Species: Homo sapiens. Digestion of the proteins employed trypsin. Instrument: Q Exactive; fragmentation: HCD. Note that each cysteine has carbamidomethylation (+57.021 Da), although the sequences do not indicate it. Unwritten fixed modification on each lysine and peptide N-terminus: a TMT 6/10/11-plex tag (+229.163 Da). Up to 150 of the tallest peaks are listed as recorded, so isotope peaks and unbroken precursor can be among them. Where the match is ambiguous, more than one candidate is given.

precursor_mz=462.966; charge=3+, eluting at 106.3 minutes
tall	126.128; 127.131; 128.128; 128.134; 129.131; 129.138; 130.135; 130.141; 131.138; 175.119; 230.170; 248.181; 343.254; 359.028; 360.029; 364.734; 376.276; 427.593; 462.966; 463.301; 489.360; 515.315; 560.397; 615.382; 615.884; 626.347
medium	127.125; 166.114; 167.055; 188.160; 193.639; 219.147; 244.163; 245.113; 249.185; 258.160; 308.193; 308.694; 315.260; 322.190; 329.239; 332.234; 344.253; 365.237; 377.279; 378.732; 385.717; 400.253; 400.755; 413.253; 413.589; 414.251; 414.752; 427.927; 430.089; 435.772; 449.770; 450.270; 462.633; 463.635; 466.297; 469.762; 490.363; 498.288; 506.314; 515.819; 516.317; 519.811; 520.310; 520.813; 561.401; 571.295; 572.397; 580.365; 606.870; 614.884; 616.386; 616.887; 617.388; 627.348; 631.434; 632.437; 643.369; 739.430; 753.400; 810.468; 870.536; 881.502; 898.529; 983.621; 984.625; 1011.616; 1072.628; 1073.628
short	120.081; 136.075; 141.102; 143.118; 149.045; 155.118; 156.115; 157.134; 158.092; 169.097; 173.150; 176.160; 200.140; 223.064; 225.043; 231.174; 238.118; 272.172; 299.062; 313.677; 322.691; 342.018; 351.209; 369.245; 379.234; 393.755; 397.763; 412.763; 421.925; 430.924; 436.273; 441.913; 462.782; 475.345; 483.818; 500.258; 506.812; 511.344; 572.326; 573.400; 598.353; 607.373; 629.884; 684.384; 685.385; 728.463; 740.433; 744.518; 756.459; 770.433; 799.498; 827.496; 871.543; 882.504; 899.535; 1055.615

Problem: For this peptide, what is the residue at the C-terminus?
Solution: Lysine, symbol K.

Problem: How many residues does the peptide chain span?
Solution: It has 8 residues.

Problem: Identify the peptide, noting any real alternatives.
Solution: {"REQLAALK": "99%"}

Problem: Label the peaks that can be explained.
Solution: reporter at 126.128 | reporter at 127.125 | reporter at 127.131 | reporter at 128.128 | reporter at 128.134 | reporter at 129.131 | reporter at 129.138 | reporter at 130.135 | reporter at 130.141 | reporter at 131.138 | b(1)²⁺ at 193.639 | whole tag at 230.170 | whole tag isotope at 231.174 | b(2)²⁺ at 258.160 | b(3)-NH3²⁺ at 313.677 | b(3)²⁺ at 322.190 | b(3)²⁺ isotope at 322.691 | y(1) at 376.276 | y(1) isotope at 377.279 | b(4)²⁺ at 378.732 | b(4)²⁺ isotope at 379.234 | b(5)²⁺ at 414.251 | b(5)²⁺ isotope at 414.752 | b(6)²⁺ at 449.770 | b(6)²⁺ isotope at 450.270 | precursor³⁺ at 462.966 | precursor³⁺ isotope at 463.301 | precursor³⁺ 2nd isotope at 463.635 | y(2) at 489.360 | y(2) isotope at 490.363 | b(2)-NH3 at 498.288 | b(7)²⁺ at 506.314 | b(7)²⁺ isotope at 506.812 | b(2) at 515.315 | b(2) isotope at 516.317 | y(3) at 560.397 | y(3) isotope at 561.401 | a(3) at 615.382 | a(3) isotope at 616.386 | a(3) 2nd isotope at 617.388 | b(3)-NH3 at 626.347 | b(3)-NH3 isotope at 627.348 | y(4) at 631.434 | y(4) isotope at 632.437 | b(3) at 643.369 | a(4) at 728.463 | b(4)-NH3 at 739.430 | b(4)-NH3 isotope at 740.433 | y(5) at 744.518 | b(4) at 756.459 | a(5) at 799.498 | b(5)-NH3 at 810.468 | b(5) at 827.496 | a(6) at 870.536 | a(6) isotope at 871.543 | b(6)-NH3 at 881.502 | b(6)-NH3 isotope at 882.504 | b(6) at 898.529 | b(6) isotope at 899.535 | a(7) at 983.621 | a(7) isotope at 984.625 | b(7) at 1011.616

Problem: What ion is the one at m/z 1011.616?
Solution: m/z 1011.616 is assigned as b(7), that is, the first 7 residues (REQLAAL), charge 1+.

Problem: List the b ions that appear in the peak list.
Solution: b1, b2, b3, b4, b5, b6 and b7.

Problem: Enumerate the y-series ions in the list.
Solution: y1, y2, y3, y4 and y5.